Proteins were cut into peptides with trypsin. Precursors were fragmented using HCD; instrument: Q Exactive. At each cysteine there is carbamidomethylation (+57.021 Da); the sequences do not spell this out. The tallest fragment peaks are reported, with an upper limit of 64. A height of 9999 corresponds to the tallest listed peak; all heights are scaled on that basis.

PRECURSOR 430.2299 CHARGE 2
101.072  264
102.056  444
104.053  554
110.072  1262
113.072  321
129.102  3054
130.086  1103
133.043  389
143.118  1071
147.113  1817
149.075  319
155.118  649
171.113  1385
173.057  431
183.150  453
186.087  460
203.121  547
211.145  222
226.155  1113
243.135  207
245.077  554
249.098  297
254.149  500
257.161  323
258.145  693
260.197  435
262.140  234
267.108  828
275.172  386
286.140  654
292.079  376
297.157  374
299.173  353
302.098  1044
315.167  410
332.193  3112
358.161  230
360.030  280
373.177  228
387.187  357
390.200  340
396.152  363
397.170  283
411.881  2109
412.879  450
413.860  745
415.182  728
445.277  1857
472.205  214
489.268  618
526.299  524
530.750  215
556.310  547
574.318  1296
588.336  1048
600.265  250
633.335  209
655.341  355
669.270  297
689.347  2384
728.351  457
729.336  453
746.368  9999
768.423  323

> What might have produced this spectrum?
LGDEIGQK
Match probability: 99%

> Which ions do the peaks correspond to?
{"101.07": "Imm-Q", "102.06": "Imm-E", "129.10": "y1-18", "130.09": "y1-17", "143.12": "a2", "147.11": "y1", "171.11": "b2", "173.06": "GD internal", "186.09": "GQ internal", "243.14": "EI internal", "245.08": "DE internal", "257.16": "y2-18", "258.15": "a3", "275.17": "y2", "286.14": "b3", "299.17": "IGQ internal", "302.10": "GDE internal", "315.17": "y3-17", "332.19": "y3", "358.16": "DEI internal", "387.19": "a4", "397.17": "b4-18", "415.18": "b4", "445.28": "y4", "556.31": "y5-18", "574.32": "y5", "689.35": "y6", "728.35": "y7-18", "729.34": "y7-17", "746.37": "y7"}

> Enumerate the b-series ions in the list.
b2, b3 and b4.